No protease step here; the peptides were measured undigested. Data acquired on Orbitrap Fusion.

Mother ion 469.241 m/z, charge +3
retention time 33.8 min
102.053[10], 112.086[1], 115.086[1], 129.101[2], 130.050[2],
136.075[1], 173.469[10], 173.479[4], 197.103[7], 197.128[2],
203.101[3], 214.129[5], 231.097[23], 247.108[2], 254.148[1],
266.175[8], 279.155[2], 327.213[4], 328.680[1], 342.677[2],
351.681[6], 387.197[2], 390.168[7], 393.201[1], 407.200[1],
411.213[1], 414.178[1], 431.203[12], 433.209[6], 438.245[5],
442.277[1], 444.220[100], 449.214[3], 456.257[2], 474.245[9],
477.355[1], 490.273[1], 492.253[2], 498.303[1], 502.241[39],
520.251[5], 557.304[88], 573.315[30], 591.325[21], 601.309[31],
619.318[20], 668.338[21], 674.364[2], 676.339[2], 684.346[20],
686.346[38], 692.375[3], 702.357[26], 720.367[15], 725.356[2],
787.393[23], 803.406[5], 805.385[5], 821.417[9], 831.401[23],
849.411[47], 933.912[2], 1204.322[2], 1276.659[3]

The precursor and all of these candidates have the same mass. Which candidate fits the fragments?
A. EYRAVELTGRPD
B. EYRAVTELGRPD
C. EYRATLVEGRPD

It's B: EYRAVTELGRPD. Matches among the b and y ions: 9 for A, 13 for B and 7 for C.

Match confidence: 0.99
Peak identities: 231.10 = y2, 387.20 = y3, 444.22 = y4, 557.30 = y5, 279.16 = y5(2+), 686.35 = y6, 787.39 = y7, 1276.66 = y11, 449.21 = b3, 520.25 = b4, 619.32 = b5, 720.37 = b6, 849.41 = b7, 668.34 = y6-18, 431.20 = b3-18, 502.24 = b4-18, 601.31 = b5-18, 702.36 = b6-18, 351.68 = b6-18(2+), 831.40 = b7-18, 492.25 = a4, 591.33 = a5, 692.38 = a6, 821.42 = a7, 214.13 = int GR, 327.21 = int RAV, 456.26 = int ELGR, 490.27 = int YRAV, 112.09 = R-17 immonium, 136.08 = Y immonium